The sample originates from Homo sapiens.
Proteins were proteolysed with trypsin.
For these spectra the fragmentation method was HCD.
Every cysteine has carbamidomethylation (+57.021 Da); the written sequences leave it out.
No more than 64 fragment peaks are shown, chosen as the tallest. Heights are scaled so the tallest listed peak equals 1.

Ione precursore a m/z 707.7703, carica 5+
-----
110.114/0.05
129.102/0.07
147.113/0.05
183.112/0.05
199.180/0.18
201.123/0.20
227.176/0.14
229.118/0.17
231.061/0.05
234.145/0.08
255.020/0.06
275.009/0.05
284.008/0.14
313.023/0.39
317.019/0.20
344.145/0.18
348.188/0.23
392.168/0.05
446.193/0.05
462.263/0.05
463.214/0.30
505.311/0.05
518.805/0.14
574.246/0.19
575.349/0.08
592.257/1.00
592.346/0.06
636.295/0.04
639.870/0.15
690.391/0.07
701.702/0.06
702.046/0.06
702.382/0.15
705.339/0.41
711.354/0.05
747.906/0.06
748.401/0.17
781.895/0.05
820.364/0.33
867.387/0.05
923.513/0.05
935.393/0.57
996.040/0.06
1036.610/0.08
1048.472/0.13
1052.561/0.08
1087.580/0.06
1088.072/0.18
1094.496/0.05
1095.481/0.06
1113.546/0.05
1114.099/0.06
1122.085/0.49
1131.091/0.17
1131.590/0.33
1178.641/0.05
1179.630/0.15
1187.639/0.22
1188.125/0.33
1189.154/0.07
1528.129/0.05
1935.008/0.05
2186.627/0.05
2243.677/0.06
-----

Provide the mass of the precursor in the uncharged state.
In daltons, 3533.815, from (m/z − 1.00728) × 5.

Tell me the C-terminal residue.
K, lysine.

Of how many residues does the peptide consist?
It has 31 residues.

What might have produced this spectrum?
1. VPEDKLQIIIEVTEMLHNASLLIDDIEDNSK	confident, 98%

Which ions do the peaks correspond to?
y1-H2O 129.102
y1 147.113
int VT-H2O 183.112
int II-CO 199.180
int VT 201.123
int II 227.176
int EV 229.118
int DD 231.061
y2 234.145
int IDD 344.145
y3 348.188
y4-NH3 446.193
b8²⁺ 462.263
y4 463.214
b9²⁺ 518.805
y5-H2O 574.246
b10²⁺ 575.349
y5 592.257
b11²⁺ 639.870
b18³⁺ 701.702
y6 705.339
y7 820.364
b8 923.513
y8 935.393
b9 1036.610
y9 1048.472
b19²⁺ 1087.580
b20-H2O²⁺ 1122.085
b20²⁺ 1131.091
b20²⁺ iso1 1131.590
b21-H2O²⁺ 1178.641
b21²⁺ 1187.639

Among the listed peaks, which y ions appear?
y1, y2, y3, y4, y5, y6, y7, y8 and y9.

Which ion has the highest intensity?
The ion observed at m/z 592.257 is y5. It represents the last 5 residues (EDNSK), charge 1+.

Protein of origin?
Geranylgeranyl pyrophosphate synthase (GGPS1, O95749), residues 41 to 71.